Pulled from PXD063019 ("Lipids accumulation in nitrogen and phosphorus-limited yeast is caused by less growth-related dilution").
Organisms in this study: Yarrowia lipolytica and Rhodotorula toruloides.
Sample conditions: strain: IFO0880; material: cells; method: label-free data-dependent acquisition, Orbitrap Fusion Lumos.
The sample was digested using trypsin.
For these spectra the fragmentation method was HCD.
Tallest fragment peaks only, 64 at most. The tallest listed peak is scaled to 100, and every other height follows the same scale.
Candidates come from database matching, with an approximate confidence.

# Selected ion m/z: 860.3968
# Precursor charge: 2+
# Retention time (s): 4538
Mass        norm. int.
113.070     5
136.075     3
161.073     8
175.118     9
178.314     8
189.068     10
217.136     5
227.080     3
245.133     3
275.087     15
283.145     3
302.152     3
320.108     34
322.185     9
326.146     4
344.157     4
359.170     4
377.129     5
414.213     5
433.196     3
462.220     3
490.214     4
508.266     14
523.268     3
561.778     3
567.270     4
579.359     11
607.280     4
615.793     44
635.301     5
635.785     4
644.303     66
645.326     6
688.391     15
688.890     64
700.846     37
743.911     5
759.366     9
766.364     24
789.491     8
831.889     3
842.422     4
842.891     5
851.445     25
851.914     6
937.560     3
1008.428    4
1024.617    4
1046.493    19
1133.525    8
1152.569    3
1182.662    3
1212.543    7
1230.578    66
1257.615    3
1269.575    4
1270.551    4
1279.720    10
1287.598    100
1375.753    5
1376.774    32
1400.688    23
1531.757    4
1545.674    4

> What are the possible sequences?
GMMLGPSWTNHWFR (prob. 99%)

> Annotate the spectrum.
161.073 -> a2, 175.118 -> y1, 189.068 -> b2, 217.136 -> internal-ML-CO, 245.133 -> internal-ML, 302.152 -> internal-MLG, 320.108 -> b3, 322.185 -> y2, 433.196 -> b4, 462.220 -> a5, 490.214 -> b5, 508.266 -> y3, 567.270 -> y8²⁺, 607.280 -> y9-NH3²⁺, 615.793 -> y9²⁺, 635.301 -> y10-H2O²⁺, 635.785 -> y10-NH3²⁺, 644.303 -> y10²⁺, 645.326 -> y4, 700.846 -> y11²⁺, 759.366 -> y5, 766.364 -> y12²⁺, 831.889 -> y13²⁺, 1046.493 -> y7, 1133.525 -> y8, 1230.578 -> y9, 1287.598 -> y10, 1400.688 -> y11, 1545.674 -> b13

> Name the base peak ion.
The ion y10 gives the peak at m/z 1287.598; it corresponds to the last 10 residues (GPSWTNHWFR), charge 1+.

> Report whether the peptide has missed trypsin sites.
No missed sites.

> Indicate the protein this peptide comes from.
Alpha-mannosidase (Rt10032_c23g6635, A0A511KQF6, Rhodotorula toruloides), residues 88 to 101 (other genes whose proteins hold it: 3).